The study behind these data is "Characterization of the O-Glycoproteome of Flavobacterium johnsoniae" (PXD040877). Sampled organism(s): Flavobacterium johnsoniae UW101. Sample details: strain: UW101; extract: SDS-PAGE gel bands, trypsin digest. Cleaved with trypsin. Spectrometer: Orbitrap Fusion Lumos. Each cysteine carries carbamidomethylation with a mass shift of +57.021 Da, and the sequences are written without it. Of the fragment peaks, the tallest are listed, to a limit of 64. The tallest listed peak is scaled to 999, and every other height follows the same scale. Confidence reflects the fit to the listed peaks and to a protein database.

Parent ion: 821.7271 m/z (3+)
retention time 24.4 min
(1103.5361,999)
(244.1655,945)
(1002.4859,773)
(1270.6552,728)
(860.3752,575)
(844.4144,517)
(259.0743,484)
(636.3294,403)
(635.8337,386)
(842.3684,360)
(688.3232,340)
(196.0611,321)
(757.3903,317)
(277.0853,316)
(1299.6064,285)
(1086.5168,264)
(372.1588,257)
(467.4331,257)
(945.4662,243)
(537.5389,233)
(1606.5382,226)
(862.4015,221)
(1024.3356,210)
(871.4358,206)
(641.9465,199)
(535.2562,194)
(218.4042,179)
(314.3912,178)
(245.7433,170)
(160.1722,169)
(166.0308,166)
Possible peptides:
- EM(ox)IDNKPSGVSSVTGTGVNNTDPK (confidence 90%)
Modified residues: oxidation on M2
Monoisotopic mass: 2462.1595 Da
Precursor error: -0.0 ppm
Share of listed intensity explained: 48%
Backbone bonds with an ion: 7 of 23
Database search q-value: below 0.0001
Protein: Uncharacterized protein (Fjoh_2060, A5FI84)
Residues: 65-88
Measured neutral mass: 2462.159 Da
Stretches of unproven order: E1-M2, I3-V13, G17-V18, N19-D22, P23-K24
Peak annotations: y2 +PK = 244.1655, y6 = 688.3232, y8 +GV = 844.4144, y9 +T = 945.4662, y10 +G = 1002.4859, y11 +T = 1103.5361, b2 +EM(ox) = 277.0853, y11-NH3 = 1086.5168, b2-H2O = 259.0743, b3-H2O = 372.1588, b10-H2O++ = 535.2562